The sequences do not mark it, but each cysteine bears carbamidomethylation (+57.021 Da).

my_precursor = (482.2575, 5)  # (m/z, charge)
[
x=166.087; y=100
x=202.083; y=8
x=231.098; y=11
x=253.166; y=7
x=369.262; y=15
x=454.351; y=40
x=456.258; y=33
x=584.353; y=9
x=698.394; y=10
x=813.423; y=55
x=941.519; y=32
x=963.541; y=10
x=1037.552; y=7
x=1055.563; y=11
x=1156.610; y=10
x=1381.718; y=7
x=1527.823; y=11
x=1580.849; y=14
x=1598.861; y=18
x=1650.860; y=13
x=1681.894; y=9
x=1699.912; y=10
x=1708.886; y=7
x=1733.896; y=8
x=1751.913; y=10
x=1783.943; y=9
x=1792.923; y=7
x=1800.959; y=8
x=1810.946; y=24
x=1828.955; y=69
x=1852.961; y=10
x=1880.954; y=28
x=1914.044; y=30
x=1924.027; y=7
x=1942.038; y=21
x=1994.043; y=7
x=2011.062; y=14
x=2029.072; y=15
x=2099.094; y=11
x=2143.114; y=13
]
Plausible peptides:
* IRADKNDKNTKDKATEISNVF (firm)
Modified residues: none
Chemical formula: C102H171N31O36
Monoisotopic mass: 2406.2503 Da
Bonds covered: 15 of 20
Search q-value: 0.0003
Protein match: Putative UDP-glucuronosyltransferase ugt-47 (ugt-47, Q21706)
Taxon: Caenorhabditis elegans
Observed mass: 2406.251 Da
Order not fixed by the main ion series: I1-D4, K11-K13
Annotated peaks:
[
x=166.087; y=100; assignment=y1
x=202.083; y=8; assignment=internal SN
x=231.098; y=11; assignment=internal TE
x=253.166; y=7; assignment=b2-NH3
x=369.262; y=15; assignment=none
x=454.351; y=40; assignment=none
x=456.258; y=33; assignment=b4
x=584.353; y=9; assignment=b5
x=698.394; y=10; assignment=b6
x=813.423; y=55; assignment=b7
x=941.519; y=32; assignment=b8
x=963.541; y=10; assignment=none
x=1037.552; y=7; assignment=b9-H2O
x=1055.563; y=11; assignment=b9
x=1156.610; y=10; assignment=b10
x=1381.718; y=7; assignment=b12-H2O
x=1527.823; y=11; assignment=b13
x=1580.849; y=14; assignment=b14-H2O
x=1598.861; y=18; assignment=b14
x=1650.860; y=13; assignment=none
x=1681.894; y=9; assignment=b15-H2O
x=1699.912; y=10; assignment=b15
x=1708.886; y=7; assignment=none
x=1733.896; y=8; assignment=none
x=1751.913; y=10; assignment=none
x=1783.943; y=9; assignment=none
x=1792.923; y=7; assignment=none
x=1800.959; y=8; assignment=a16
x=1810.946; y=24; assignment=b16-H2O
x=1828.955; y=69; assignment=b16
x=1852.961; y=10; assignment=none
x=1880.954; y=28; assignment=none
x=1914.044; y=30; assignment=a17
x=1924.027; y=7; assignment=b17-H2O
x=1942.038; y=21; assignment=b17
x=1994.043; y=7; assignment=none
x=2011.062; y=14; assignment=b18-H2O
x=2029.072; y=15; assignment=b18
x=2099.094; y=11; assignment=none
x=2143.114; y=13; assignment=b19
]

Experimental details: Taxon: Caenorhabditis elegans. Sample details: strain: syp-4::ha(ie29); gfp::cosa-1(meIs8); genotype: HA-tagged SYP-4, GFP-tagged COSA-1; material: meiotic nuclei from germline; time: young adult (48 hours after L1); medium: peptone-enriched nematode growth medium with E. coli OP50; treatment: bait: anti-HA antibody (SYP-4::HA); extract: anti-HA immunoprecipitation, in-gel digestion. The sample was digested using chymotrypsin.